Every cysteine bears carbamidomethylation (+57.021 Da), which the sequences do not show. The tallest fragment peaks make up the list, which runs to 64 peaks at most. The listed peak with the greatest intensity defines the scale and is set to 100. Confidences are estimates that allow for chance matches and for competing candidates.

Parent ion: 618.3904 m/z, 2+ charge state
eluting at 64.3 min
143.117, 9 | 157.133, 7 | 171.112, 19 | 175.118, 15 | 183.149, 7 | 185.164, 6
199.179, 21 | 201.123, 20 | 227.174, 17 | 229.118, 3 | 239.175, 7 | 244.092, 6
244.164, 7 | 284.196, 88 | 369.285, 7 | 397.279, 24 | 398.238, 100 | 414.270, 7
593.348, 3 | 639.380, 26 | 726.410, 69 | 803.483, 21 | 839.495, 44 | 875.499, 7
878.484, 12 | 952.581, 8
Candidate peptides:
1. GLLLISGAIPGPK: confident
Formula: C58H102N14O15
Calculated mass: 1234.7649 Da
Intensity explained: 82%
Backbone bonds with an ion: 7 of 12
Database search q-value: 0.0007
Precursor neutral mass: 1234.766 Da
Residues whose order the peaks leave open: G1-L2, G7-I9, P10-G11, P12-K13
Ions assigned: 143.12 a(2), 171.11 b(2), 199.18 internal LL-CO, 201.12 internal IS, 227.17 internal LL, 244.16 y(2), 284.20 b(3), 369.29 a(4), 397.28 b(4), 398.24 y(4), 639.38 y(7), 726.41 y(8), 839.50 y(9), 952.58 y(10)

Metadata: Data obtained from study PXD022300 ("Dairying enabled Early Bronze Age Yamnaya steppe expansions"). The sample: organism: Homo sapiens; material: dental calculus (ancient). Digested with trypsin. Run on Q Exactive HF.